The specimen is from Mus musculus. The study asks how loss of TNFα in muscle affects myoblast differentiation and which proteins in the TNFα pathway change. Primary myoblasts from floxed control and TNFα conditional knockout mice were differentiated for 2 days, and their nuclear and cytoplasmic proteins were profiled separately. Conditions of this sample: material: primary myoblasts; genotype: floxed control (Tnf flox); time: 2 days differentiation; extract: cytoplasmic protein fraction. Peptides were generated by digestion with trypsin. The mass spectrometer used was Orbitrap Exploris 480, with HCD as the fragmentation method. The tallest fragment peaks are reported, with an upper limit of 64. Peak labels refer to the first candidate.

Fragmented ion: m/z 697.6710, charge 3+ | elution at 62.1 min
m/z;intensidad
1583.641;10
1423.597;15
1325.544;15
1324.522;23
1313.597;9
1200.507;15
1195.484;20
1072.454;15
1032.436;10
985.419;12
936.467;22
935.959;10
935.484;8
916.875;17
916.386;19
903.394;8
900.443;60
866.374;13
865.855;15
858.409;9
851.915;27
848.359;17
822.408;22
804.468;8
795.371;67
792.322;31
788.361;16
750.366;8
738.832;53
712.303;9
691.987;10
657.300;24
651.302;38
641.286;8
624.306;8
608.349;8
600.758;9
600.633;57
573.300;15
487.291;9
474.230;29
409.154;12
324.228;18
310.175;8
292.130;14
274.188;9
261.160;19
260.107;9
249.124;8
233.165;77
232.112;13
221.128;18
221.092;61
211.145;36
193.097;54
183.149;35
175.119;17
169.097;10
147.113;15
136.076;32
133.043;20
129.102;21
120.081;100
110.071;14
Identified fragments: 110.071 = H immonium; 133.043 = C(cam) immonium; 136.076 = Y immonium; 175.119 = y1+; 193.097 = a2+; 221.092 = b2+; 292.130 = b3+; 324.228 = internal PLL; 474.230 = y4+; 487.291 = internal PLLY; 573.300 = y5+; 600.633 = y15+++; 600.758 = y10++; 624.306 = y16+++; 657.300 = y11++; 738.832 = y12++; 795.371 = y13++; 848.359 = y7+; 851.915 = y14++; 900.443 = y15++; 935.959 = y16++; 936.467 = y16++ 13C; 985.419 = y8+; 1072.454 = y9+; 1200.507 = y10+; 1313.597 = y11+
Sequences that fit:
* GYAPLLYLQSHC(+57.02)DVPSDR | very high, 99%
Formula: C92H139N25O29S | Bond coverage: 13 of 17 | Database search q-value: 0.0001 | From protein: GDP-fucose protein O-fucosyltransferase 4 (Fut11, Q8BHC9) | Position in protein: 203-220 | Taxon: Mus musculus | Measured neutral mass: 2089.991 Da